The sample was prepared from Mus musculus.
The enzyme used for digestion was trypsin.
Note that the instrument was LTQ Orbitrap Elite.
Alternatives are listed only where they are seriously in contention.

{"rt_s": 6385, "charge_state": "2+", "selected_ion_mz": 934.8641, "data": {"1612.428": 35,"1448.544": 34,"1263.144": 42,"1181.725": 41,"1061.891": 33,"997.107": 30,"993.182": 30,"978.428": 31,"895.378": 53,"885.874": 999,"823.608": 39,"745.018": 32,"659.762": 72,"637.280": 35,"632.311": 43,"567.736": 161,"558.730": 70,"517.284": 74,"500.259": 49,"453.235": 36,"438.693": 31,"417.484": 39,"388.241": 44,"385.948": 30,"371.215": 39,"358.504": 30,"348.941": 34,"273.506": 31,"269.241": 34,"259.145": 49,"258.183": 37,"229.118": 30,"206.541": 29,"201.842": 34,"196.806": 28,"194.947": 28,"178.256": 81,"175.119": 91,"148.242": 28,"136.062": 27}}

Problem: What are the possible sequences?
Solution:
* [Gln->pyro-Glu]-QLLDS[Phospho]DEEEDDEGRR | 0.99

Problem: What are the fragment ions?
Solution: y1 = 175.119; LD internal = 229.118; y3-NH3 = 371.215; y3 = 388.241; y7++ = 438.693; b4 = 453.235; y4-NH3 = 500.259; y4 = 517.284; y9-H2O++ = 558.730; y9++ = 567.736; y5 = 632.311; b6-H3PO4 = 637.280; y11-H3PO4++ = 659.762; precursor-H3PO4++ = 885.874

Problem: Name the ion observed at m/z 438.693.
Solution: The peak at m/z 438.693 belongs to y7++, i.e. the last 7 residues (EDDEGRR), charge 2+.

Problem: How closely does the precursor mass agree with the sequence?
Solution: Calculated m/z: 934.8627; error: +1.5 ppm.

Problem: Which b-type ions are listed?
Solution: b4.

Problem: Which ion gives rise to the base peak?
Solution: Peak at m/z 885.874, assigned precursor-H3PO4++: the whole peptide after loss of phosphoric acid.